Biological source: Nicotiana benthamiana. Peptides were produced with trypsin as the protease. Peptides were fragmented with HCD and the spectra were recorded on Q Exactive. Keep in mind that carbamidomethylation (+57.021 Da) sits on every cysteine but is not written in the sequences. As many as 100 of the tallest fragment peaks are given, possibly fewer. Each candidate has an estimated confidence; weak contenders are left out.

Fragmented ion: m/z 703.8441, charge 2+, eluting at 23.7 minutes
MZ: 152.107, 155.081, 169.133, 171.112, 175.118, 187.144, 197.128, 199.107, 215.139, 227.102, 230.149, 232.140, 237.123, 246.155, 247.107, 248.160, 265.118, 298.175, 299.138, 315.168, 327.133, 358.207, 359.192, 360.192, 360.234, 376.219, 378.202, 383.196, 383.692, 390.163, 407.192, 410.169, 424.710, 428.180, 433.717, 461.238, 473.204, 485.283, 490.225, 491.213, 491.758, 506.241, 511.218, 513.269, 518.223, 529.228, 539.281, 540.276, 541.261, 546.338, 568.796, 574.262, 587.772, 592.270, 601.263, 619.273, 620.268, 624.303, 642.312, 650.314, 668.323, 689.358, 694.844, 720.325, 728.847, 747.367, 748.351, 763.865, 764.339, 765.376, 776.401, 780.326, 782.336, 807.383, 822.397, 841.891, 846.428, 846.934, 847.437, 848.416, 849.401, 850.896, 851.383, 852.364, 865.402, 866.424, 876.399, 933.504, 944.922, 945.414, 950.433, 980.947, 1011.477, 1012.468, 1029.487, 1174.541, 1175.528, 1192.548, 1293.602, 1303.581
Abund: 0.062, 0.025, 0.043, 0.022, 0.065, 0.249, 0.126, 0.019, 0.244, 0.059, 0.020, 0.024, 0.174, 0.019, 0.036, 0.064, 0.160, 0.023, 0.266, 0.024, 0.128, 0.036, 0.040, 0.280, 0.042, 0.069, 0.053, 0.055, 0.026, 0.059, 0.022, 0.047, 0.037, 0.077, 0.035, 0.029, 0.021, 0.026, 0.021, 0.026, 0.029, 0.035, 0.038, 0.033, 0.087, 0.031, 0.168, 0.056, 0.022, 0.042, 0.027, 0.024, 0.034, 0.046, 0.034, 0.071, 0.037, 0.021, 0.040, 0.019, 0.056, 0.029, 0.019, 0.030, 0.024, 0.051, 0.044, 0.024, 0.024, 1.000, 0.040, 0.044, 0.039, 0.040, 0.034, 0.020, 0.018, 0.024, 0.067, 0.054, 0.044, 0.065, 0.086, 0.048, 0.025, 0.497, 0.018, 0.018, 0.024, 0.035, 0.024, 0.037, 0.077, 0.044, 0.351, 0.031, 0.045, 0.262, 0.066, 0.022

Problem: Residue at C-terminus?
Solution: Lysine (K)

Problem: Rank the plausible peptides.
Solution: LTYYTPEYQTK
Certainty: confident

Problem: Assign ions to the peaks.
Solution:
* 171.112 = int TP-CO
* 187.144 = a2
* 197.128 = b2-H2O
* 199.107 = int TP
* 215.139 = b2
* 227.102 = int PE
* 230.149 = y2-H2O
* 237.123 = int TY-CO
* 247.107 = int TY-H2O
* 248.160 = y2
* 265.118 = int TY
* 299.138 = int YY-CO
* 327.133 = int YY
* 358.207 = y3-H2O
* 359.192 = y3-NH3
* 360.192 = b3-H2O
* 376.219 = y3
* 378.202 = b3
* 383.196 = y6++
* 390.163 = int PEY
* 410.169 = int TYY-H2O
* 424.710 = y7-H2O++
* 428.180 = int TYY
* 433.717 = y7++
* 491.213 = int YTPE
* 506.241 = y8-H2O++
* 513.269 = a4
* 518.223 = int PEYQ
* 529.228 = int TYYT
* 539.281 = y4
* 541.261 = b4
* 587.772 = y9-H2O++
* 619.273 = int PEYQT
* 624.303 = b5-H2O
* 642.312 = b5
* 650.314 = y5-H2O
* 668.323 = y5
* 694.844 = prec-H2O++
* 747.367 = y6-H2O
* 748.351 = y6-NH3
* 765.376 = y6
* 848.416 = y7-H2O
* 849.401 = y7-NH3
* 866.424 = y7
* 1011.477 = y8-H2O
* 1012.468 = y8-NH3
* 1029.487 = y8
* 1174.541 = y9-H2O
* 1175.528 = y9-NH3
* 1192.548 = y9
* 1293.602 = y10